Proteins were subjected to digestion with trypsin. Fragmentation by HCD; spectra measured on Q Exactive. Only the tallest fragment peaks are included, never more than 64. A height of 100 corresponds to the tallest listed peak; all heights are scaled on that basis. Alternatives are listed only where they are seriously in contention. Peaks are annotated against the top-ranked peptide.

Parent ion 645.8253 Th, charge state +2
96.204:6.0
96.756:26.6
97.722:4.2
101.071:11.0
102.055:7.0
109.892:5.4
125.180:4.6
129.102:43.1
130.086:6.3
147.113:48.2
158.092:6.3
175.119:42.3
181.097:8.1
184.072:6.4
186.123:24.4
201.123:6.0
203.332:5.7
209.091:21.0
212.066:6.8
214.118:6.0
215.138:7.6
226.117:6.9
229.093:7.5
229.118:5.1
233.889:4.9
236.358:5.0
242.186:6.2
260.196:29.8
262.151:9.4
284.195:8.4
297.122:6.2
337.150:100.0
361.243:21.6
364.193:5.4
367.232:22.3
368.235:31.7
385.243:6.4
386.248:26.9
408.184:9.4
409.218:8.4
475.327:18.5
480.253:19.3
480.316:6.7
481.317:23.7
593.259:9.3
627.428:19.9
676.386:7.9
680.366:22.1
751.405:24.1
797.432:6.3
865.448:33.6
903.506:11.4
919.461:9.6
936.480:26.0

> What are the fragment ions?
337.150 = b3-H2O, 175.119 = y1, 865.448 = y8, 936.480 = y9, 751.405 = y7, 680.366 = y6, 209.091 = b2-H2O, 480.253 = y4, 101.071 = imm(Q), 919.461 = y9-NH3, 408.184 = b4-H2O, 262.151 = y2, 593.259 = b6-H2O, 409.218 = y3, 102.055 = a1, 226.117 = internal PQ, 158.092 = y1-NH3, 201.123 = internal SL

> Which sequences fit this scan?
  EPQANASLAFSR (secure)

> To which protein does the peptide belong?
PRKCA-binding protein (TRIADDRAFT_53974, B3RMJ9, Trichoplax adhaerens), residues 190 to 201.